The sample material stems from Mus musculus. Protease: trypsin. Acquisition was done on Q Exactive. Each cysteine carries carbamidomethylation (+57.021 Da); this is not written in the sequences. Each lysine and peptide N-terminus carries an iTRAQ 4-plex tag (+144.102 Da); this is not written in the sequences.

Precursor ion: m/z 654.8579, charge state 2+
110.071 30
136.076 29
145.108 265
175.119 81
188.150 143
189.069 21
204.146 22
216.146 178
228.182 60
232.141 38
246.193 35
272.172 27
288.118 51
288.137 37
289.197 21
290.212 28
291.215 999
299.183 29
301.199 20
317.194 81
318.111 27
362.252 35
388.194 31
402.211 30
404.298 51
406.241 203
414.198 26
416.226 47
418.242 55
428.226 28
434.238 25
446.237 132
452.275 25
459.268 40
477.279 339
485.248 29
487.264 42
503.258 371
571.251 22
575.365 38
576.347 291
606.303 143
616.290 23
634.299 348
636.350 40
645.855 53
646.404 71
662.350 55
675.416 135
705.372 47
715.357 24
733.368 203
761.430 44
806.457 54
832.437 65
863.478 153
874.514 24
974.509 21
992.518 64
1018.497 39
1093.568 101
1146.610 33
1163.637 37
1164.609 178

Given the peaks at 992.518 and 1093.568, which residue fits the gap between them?
The gap is 101.050, which matches threonine (T), residue mass 101.048.

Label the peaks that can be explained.
145.11 [tag ion]; 188.15 [a1]; 189.07 [GM internal]; 216.15 [b1]; 288.12 [TEG internal]; 288.14 [GMV internal]; 289.20 [a2]; 291.22 [y1]; 299.18 [b2-H2O]; 317.19 [b2]; 318.11 [EGM internal]; 406.24 [y2]; 418.24 [a3]; 428.23 [b3-H2O]; 446.24 [b3]; 459.27 [y3-H2O]; 477.28 [y3]; 485.25 [b4-H2O]; 503.26 [b4]; 576.35 [y4]; 606.30 [a5]; 616.29 [b5-H2O]; 634.30 [b5]; 645.86 [precursor-H2O(2+)]; 675.42 [y5]; 705.37 [a6]; 715.36 [b6-H2O]; 733.37 [b6]; 806.46 [y6]; 832.44 [b7]; 863.48 [y7]; 974.51 [y8-H2O]; 992.52 [y8]; 1018.50 [b9]; 1093.57 [y9]

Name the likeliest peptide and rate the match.
ATEGMVVADK
Reliability: 99%
Could also be: none found